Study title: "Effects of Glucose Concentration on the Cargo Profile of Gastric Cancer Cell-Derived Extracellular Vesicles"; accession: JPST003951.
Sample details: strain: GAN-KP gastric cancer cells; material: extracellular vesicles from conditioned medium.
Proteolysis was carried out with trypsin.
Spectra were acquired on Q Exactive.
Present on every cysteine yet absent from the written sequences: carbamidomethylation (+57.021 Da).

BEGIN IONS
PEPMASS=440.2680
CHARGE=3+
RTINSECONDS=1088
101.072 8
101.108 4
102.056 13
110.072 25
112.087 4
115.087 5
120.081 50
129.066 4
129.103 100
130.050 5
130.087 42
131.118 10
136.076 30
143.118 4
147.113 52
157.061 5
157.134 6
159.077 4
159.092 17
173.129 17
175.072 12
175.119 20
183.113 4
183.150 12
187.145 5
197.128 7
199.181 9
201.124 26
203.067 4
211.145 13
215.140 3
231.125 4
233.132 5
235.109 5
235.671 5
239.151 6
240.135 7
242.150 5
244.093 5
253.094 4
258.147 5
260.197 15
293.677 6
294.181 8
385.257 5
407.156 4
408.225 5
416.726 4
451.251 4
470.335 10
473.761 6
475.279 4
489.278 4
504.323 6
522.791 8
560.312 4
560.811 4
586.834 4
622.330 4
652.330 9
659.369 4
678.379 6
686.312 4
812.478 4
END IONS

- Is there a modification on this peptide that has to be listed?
  Modifications to report: none.

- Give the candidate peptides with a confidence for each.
  LQKHDLNPLIK, probability 99%

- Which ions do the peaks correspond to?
  immonium Q = 101.072, immonium K = 101.108, immonium H = 110.072, y1-H2O+ = 129.103, y1-NH3+ = 130.087, y1+ = 147.113, y3++ = 187.145, y4++ = 235.671, b2+ = 242.150, y2+ = 260.197, y4+ = 470.335, b8++ = 473.761, y8++ = 475.279, b5+ = 622.330

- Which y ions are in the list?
  y1, y2, y3, y4 and y8.